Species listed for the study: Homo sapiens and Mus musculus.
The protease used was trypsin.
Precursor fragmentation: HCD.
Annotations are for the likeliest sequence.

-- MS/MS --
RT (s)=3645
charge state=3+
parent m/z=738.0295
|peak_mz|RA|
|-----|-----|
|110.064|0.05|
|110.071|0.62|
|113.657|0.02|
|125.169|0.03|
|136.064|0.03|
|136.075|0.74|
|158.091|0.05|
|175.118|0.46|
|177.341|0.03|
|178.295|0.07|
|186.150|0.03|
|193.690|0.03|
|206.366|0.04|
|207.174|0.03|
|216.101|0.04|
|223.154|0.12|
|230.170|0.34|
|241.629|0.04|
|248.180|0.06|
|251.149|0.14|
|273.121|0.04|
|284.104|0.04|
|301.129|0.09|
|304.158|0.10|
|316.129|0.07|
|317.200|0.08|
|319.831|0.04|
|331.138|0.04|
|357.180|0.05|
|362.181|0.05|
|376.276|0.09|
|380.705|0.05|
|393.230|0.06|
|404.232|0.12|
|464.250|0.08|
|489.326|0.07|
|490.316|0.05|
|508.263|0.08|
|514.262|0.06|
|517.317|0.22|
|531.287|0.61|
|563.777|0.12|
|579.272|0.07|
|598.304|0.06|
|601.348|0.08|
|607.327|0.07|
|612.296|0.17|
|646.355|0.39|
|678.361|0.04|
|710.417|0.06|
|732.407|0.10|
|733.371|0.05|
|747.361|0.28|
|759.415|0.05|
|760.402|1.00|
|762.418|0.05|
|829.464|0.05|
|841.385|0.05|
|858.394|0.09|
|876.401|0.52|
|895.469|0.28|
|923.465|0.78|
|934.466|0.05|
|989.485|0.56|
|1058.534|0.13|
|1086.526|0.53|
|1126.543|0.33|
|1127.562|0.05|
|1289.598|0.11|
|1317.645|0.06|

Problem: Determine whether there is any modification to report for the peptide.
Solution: Yes. Modification list: a TMT 6/10/11-plex tag on the N-terminus.

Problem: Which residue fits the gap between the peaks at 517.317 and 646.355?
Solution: The two peaks differ by 129.038; this matches glutamate (E), residue mass 129.043.

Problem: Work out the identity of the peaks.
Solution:
175.118 y1+
531.287 y5+
747.361 y7+
876.401 y8+
989.485 y9+
1126.543 y10+
563.777 y10++
1289.598 y11+
317.200 b1+
404.232 b2+
517.317 b3+
646.355 b4+
760.402 b5+
923.465 b6+
1086.526 b7+
612.296 b8++
158.091 y1-NH3+
273.121 y2-NH3+
514.262 y5-NH3+
858.394 y8-H2O+
489.326 a3+
732.407 a5+
895.469 a6+
1058.534 a7+
223.154 int(HL-CO)
251.149 int(HL)
301.129 int(YH)
110.071 immonium H
136.075 immonium Y
230.170 intact tag

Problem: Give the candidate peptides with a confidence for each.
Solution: (+229.16)-SSIENYYHLETDGALDR (prob. 99%)

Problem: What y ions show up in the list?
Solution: y1, y5, y7, y8, y9, y10 and y11.

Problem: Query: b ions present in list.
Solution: b1, b2, b3, b4, b5, b6, b7 and b8.